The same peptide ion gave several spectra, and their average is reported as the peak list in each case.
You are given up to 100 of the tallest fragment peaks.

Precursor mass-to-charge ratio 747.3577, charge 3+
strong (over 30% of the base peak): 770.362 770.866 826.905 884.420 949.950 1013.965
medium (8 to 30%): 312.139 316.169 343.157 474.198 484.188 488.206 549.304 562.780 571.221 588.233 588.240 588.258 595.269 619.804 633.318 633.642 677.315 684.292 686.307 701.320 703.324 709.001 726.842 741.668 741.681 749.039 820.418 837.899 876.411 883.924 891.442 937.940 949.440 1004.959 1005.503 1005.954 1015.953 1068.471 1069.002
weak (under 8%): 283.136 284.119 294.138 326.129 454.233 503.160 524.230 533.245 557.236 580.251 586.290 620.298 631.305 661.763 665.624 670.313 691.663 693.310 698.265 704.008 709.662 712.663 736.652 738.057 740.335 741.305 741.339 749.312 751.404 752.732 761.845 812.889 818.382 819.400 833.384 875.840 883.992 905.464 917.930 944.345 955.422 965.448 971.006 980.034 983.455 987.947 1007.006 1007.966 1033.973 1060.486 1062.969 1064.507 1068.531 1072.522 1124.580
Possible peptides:
- NVEMNLSVDNPHAWGALMNK, very strong, 99%
Theoretical neutral mass: 2239.0514 Da
Explained intensity: 52%
Bond coverage: 10 of 19
Stretches of unproven order: N1-V2, P11-A13, W14-K20
Ions assigned:
m/z 819.400: y7+
m/z 562.780: y10++
m/z 619.804: y11++
m/z 677.315: y12++
m/z 726.842: y13++
m/z 770.362: y14++
m/z 826.905: y15++
m/z 883.924: y16++
m/z 949.440: y17++
m/z 1013.965: y18++
m/z 343.157: b3+
m/z 474.198: b4+
m/z 588.240: b5+
m/z 701.320: b6+
m/z 761.845: y14-NH3++
m/z 818.382: y15-NH3++
m/z 1004.959: y18-H2O++
m/z 326.129: b3-NH3+
m/z 571.221: b5-NH3+
m/z 684.292: b6-NH3+
m/z 741.339: precursor-H2O+++
m/z 741.681: precursor-NH3+++
m/z 316.169: internal-ALM
m/z 488.206: internal-EMNL
m/z 620.298: y11++ isotope
m/z 770.866: y14++ isotope
m/z 884.420: y16++ isotope
m/z 949.950: y17++ isotope

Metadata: Organism: Zea mays. Fragment ions were generated by CID.